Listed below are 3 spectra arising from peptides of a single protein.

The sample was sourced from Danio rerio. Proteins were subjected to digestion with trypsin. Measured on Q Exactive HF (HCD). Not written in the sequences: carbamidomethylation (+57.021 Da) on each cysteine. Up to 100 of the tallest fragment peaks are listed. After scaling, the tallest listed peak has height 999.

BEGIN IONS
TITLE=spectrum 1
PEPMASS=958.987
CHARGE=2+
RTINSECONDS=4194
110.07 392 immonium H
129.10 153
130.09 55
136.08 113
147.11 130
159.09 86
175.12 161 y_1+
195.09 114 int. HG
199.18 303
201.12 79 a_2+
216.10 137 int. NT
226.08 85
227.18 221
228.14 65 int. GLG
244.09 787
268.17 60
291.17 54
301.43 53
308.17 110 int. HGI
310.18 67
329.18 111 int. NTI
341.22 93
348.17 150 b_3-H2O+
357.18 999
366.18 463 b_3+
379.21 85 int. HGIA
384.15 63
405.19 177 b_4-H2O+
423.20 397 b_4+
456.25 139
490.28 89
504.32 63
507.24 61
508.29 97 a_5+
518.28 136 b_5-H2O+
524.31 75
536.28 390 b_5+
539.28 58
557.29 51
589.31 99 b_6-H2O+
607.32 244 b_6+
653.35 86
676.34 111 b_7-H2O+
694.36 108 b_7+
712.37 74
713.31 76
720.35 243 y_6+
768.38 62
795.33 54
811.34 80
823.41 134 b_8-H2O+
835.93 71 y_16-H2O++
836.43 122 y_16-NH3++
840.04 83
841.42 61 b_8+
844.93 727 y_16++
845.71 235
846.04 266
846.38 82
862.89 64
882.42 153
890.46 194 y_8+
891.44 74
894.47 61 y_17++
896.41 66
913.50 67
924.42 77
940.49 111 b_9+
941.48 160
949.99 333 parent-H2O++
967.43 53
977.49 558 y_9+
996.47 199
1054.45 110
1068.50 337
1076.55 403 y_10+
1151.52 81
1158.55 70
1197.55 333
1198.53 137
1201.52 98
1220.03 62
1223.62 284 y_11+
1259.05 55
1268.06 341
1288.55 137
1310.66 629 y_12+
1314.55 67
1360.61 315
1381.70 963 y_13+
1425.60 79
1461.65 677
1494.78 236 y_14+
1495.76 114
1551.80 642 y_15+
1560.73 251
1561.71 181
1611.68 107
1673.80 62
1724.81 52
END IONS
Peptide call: EVHGIASFVSGLGCNTIR, probability 99%

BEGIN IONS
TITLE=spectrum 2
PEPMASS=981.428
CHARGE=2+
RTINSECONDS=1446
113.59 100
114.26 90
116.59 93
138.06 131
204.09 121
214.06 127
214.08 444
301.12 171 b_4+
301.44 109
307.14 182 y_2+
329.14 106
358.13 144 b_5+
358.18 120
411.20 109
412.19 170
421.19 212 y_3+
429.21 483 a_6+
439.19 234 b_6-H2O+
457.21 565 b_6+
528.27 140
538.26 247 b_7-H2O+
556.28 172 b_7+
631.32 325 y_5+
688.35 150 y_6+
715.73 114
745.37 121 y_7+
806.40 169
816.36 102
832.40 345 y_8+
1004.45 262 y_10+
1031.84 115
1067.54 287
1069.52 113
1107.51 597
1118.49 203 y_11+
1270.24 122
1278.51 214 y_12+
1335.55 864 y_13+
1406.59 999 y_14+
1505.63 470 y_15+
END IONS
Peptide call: AGGDGVVAGCNGDSGGPLNCK, probability 99%

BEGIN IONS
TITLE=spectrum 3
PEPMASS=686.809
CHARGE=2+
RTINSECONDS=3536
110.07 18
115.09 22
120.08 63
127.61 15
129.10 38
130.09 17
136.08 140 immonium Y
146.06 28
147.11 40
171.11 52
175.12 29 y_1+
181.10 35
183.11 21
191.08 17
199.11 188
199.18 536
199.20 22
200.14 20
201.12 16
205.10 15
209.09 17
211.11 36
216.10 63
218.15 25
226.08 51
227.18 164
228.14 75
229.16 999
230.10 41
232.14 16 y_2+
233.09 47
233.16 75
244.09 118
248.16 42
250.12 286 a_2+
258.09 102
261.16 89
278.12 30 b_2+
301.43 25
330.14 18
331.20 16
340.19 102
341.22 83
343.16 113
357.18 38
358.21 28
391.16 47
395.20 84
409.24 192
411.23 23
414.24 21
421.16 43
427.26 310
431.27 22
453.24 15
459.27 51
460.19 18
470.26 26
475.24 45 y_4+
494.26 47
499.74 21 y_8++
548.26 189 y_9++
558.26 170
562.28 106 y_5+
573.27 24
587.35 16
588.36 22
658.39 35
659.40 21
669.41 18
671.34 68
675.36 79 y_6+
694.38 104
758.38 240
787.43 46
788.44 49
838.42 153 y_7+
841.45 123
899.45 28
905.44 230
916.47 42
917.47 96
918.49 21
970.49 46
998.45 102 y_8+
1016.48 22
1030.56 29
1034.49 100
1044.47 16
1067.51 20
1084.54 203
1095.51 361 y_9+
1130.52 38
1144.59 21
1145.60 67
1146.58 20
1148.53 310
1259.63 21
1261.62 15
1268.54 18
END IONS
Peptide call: NYPCYISGWGR, probability 99%

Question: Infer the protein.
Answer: Elastase 3 like isoform X1 (ela3l, A0A8M9QDY3).

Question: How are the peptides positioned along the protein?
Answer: NYPCYISGWGR (152-162), AGGDGVVAGCNGDSGGPLNCK (203-223), EVHGIASFVSGLGCNTIR (230-247).

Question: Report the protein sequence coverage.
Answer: The peptides include 50 of the 270 residues of the protein (19%).